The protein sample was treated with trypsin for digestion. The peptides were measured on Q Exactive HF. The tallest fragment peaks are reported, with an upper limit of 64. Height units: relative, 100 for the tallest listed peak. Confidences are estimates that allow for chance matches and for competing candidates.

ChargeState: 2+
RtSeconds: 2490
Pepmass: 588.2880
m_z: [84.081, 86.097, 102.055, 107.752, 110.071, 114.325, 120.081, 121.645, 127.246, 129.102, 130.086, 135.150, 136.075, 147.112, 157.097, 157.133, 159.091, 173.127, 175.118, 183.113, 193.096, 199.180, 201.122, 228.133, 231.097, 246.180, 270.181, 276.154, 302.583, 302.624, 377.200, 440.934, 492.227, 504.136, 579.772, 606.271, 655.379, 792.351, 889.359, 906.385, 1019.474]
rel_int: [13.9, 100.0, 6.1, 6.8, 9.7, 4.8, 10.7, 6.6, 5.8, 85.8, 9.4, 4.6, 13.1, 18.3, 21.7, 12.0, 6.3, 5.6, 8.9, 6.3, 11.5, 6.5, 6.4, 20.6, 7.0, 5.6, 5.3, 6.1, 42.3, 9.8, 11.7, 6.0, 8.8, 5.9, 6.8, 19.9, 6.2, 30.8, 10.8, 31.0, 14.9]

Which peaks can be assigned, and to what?
- y1 +K, 147.112
- y2 +E, 276.154
- y3 +T, 377.200
- y4 +D, 492.227
- y5 +N, 606.271
- y6 +W, 792.351
- y7 +N, 906.385
- y8 +L, 1019.474
- b2 +GV, 157.097
- b3 +L, 270.181
- y1-NH3, 130.086
- y7-NH3, 889.359
- a2, 129.102
- prec-NH3 2+, 579.772
- int. LN, 228.133
- int. TE, 231.097
- K-NH3 immonium, 84.081
- L/I immonium, 86.097
- E immonium, 102.055
- W immonium, 159.091

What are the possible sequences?
1) GVLNWNDTEK (prob. 0.99)

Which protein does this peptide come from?
Rieske domain-containing protein (ASPBRDRAFT_43625, A0A1L9UKJ0), residues 487 to 496.

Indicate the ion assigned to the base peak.
That's L/I immonium at m/z 86.097, in other words the immonium ion of leucine or isoleucine.

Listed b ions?
b2 and b3.

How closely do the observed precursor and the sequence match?
m/z (calc) = 588.2882; error = -0.3 ppm.